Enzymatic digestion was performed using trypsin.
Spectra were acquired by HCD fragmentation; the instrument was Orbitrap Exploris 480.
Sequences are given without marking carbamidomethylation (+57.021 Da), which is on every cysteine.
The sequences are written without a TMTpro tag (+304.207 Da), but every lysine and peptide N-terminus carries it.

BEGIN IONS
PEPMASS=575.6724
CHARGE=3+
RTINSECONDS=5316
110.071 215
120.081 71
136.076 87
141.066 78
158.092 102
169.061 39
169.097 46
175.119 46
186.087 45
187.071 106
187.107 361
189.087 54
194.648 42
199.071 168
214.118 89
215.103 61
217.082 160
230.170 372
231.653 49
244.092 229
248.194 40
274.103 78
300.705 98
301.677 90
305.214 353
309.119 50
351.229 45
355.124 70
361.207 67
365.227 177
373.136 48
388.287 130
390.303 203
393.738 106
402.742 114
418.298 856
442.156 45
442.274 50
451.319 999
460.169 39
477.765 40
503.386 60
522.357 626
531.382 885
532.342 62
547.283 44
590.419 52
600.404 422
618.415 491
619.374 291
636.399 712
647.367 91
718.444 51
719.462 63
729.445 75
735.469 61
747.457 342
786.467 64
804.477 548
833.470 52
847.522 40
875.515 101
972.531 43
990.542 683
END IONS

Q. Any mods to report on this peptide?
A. No, there is none to report.

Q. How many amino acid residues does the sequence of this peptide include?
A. 11 residues.

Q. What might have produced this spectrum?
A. LLSEGADVNAK
Confidence: almost certain, 99%
Runners-up: none close

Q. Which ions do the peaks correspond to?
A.
mz,ion
158.09,int NA-CO
169.06,int EG-H2O
186.09,int NA
187.07,int EG
187.11,int DV-CO
189.09,int SE-CO
199.07,int SE-H2O
214.12,int VN
215.10,int DV
217.08,int SE
244.09,int GAD
274.10,int SEG
305.21,whole tag
373.14,int EGAD
390.30,a1
418.30,b1
451.32,y1
503.39,a2
522.36,y2
531.38,b2
590.42,a3
600.40,b3-H2O
618.42,b3
619.37,y3-NH3
636.40,y3
718.44,y4-NH3
719.46,a4
729.45,b4-H2O
735.47,y4
747.46,b4
786.47,b5-H2O
804.48,b5
833.47,y5-NH3
847.52,a6
875.52,b6
972.53,b7-H2O
990.54,b7

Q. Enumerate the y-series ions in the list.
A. y1, y2, y3 and y4.

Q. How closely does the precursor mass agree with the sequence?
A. -0.7 ppm, based on a calculated m/z of 575.6728.

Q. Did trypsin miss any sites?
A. The peptide contains none.

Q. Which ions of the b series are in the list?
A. b1, b2, b3, b4, b5, b6 and b7.